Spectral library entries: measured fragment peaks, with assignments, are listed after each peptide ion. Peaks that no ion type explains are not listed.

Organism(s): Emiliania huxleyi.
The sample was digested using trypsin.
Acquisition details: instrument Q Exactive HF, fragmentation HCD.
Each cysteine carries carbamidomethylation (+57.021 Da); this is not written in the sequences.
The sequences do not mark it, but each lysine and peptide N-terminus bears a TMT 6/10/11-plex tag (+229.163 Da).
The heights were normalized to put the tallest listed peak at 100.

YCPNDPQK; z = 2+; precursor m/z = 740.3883
136.08 ... 3 "Imm-Y"
226.12 ... 3 "internal PQ"
230.17 ... 100 "cleaved tag"
327.13 ... 2 "internal PND"
365.24 ... 15 "a1"
376.28 ... 37 "y1"
393.23 ... 26 "b1"
487.16 ... 2 "internal CPND"
504.33 ... 6 "y2"
525.27 ... 14 "a2"
553.26 ... 19 "b2"
583.38 ... 2 "y3-18"
601.39 ... 68 "y3"
764.36 ... 3 "b4"
879.39 ... 22 "b5"
927.51 ... 3 "y6"
Confidence in the match: 99%

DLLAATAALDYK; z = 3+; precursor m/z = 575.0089
115.09 ... 10 "internal AA-28"
136.08 ... 17 "Imm-Y"
143.08 ... 6 "internal AA"
155.08 ... 31 "internal AT-18"
173.09 ... 8 "internal AT"
201.12 ... 7 "internal LD-28"
229.12 ... 7 "internal LD"
230.17 ... 100 "cleaved tag"
345.20 ... 17 "b1"
376.28 ... 62 "y1"
430.29 ... 6 "a2"
458.28 ... 29 "b2"
539.34 ... 61 "y2"
571.37 ... 68 "b3"
642.40 ... 65 "b4"
654.37 ... 26 "y3"
713.44 ... 18 "b5"
767.45 ... 6 "y4"
796.48 ... 25 "b6-18"
Confidence in the match: 99%

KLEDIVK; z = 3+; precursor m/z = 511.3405
230.17 ... 100 "cleaved tag"
294.22 ... 5 "b1^2"
376.28 ... 41 "y1"
415.28 ... 5 "b3^2"
472.80 ... 27 "b4^2"
475.34 ... 9 "y2"
529.34 ... 5 "b5^2"
588.43 ... 8 "y3"
944.58 ... 4 "b4"
Confidence in the match: 99%